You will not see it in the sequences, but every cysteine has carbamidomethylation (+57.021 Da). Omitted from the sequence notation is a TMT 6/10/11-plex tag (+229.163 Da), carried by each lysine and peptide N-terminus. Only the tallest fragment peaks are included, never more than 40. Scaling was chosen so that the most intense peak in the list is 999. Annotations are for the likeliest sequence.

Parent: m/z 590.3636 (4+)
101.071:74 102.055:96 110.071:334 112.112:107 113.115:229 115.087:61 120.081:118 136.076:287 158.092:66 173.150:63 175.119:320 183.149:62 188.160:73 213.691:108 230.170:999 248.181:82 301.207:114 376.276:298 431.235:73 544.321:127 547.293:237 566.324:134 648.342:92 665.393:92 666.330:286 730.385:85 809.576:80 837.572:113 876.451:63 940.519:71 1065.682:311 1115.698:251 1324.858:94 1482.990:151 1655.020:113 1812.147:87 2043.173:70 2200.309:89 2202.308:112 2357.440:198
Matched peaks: {"y1": 376.276, "y9": 1482.990, "y12": 1812.147, "b3": 547.293, "b4": 648.342, "b6": 876.451, "b5-NH3": 730.385, "immonium E": 102.055, "tag ion": 230.170}
Candidates:
1) TTN[+0.9840]TVEPLRGNLVKK	65%
2) something else	35%

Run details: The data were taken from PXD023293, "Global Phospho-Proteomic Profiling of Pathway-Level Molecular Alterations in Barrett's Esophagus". Species: Homo sapiens. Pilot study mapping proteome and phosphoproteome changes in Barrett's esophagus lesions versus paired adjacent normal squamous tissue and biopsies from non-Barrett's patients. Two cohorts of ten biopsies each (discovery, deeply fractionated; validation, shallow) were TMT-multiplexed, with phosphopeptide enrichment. Sample conditions: material: esophageal biopsy; multiplexed: Barrett's esophagus, paired adjacent normal and non-Barrett's control biopsies. The proteins were cleaved with trypsin. The mass spectrometer used for acquisition was Q Exactive HF-X. Charge deconvolution was applied to those fragments whose charge was readable.